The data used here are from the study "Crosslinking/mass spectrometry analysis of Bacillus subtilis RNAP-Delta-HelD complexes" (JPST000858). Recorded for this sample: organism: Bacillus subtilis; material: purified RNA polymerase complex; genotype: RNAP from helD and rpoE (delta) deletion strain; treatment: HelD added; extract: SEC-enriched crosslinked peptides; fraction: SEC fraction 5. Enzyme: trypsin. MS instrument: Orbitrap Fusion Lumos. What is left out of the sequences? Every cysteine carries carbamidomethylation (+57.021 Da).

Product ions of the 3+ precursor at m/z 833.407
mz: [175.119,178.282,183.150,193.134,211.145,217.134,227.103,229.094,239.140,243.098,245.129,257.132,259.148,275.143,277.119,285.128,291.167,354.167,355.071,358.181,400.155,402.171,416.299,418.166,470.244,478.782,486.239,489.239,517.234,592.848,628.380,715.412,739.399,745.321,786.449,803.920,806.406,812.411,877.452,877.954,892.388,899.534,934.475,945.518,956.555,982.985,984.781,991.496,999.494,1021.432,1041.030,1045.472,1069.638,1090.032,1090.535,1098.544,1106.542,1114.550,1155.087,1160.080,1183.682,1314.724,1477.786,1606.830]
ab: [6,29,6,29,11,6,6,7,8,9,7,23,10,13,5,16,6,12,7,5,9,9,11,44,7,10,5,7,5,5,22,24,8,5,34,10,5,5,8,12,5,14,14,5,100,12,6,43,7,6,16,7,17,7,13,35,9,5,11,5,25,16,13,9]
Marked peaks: 175.119: y1 | 416.299: y3 | 628.380: y5 | 715.412: y6 | 786.449: y7 | 899.534: y8 | 956.555: y9 | 478.782: y9^2+ | 1069.638: y10 | 1183.682: y11 | 1314.724: y12 | 1477.786: y13 | 739.399: y13^2+ | 1606.830: y14 | 803.920: y14^2+ | 877.452: y15^2+ | 934.475: y16^2+ | 991.496: y17^2+ | 1041.030: y18^2+ | 1098.544: y19^2+ | 1155.087: y20^2+ | 418.166: b3 | 517.234: b4 | 745.321: b6 | 892.388: b7 | 1021.432: b8 | 982.985: y17-NH3^2+ | 1090.032: y19-NH3^2+ | 239.140: b2-CH4SO | 285.128: b2-H2O | 354.167: b3-CH4SO | 400.155: b3-H2O | 275.143: a2 | 489.239: a4 | 229.094: internal NN | 277.119: internal FE | 877.954: y15^2+ 13C | 1090.535: y19-NH3^2+ 13C
Peptide candidates: {"[+42.0106]-M[+15.9949]LDVNNFEYMNIGLASPDKIR": "confident, 99%"}
PTMs: acetylation on the N-terminus and oxidation on M1
Formula: C109H172N28O35S2
Calculated mass: 2497.1981 Da
Share of listed intensity explained: 73%
Bond coverage: 18 of 20
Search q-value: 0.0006
Residues the ladder does not order: P17-D18, K19-I20